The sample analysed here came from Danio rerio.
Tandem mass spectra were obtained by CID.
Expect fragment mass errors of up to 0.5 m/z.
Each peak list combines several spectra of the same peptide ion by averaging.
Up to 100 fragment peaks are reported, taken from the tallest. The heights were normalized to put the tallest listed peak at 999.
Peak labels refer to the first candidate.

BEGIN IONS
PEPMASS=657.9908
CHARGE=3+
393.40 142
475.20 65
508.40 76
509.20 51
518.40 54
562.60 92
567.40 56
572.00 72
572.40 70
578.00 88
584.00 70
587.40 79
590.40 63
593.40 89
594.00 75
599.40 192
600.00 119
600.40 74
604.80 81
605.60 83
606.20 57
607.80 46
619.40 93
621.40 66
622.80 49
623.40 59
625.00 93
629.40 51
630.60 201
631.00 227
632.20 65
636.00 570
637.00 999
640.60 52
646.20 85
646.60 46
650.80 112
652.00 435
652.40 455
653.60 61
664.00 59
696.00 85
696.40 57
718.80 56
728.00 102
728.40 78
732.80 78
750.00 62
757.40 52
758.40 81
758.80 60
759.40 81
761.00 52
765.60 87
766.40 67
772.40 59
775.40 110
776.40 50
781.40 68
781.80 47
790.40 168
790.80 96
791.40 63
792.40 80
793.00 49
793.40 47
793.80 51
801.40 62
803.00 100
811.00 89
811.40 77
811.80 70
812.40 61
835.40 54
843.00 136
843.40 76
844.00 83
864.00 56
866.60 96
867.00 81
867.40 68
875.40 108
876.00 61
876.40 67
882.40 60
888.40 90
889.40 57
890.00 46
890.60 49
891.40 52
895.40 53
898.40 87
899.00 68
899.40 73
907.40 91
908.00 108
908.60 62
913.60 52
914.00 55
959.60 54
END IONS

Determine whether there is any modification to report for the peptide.
Yes, record oxidation on M11.

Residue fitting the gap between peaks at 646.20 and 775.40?
Delta = 129.20; match: glutamate (E) (residue mass 129.04).

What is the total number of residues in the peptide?
17 amino acid residues.

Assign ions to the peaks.
393.40 (y3); 599.40 (y10²⁺); 605.60 (y15³⁺); 619.40 (y5-H2O); 637.00 (y5); 646.20 (b6); 652.40 (parent-H2O³⁺); 728.00 (y12²⁺); 758.40 (b7-NH3); 765.60 (y6); 775.40 (b7); 776.40 (b7 isotope); 790.40 (b14²⁺); 792.40 (y13²⁺); 843.00 (y14²⁺); 888.40 (b8); 889.40 (b8 isotope); 907.40 (y15²⁺)

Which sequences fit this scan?
SAETEKELATM[Oxidation]KEDFVK, 99%

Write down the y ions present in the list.
y3, y5, y6, y10, y12, y13, y14 and y15.

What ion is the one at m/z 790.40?
The peak at m/z 790.40 comes from b14²⁺, that is, the first 14 residues (SAETEKELATMKED), charge 2+.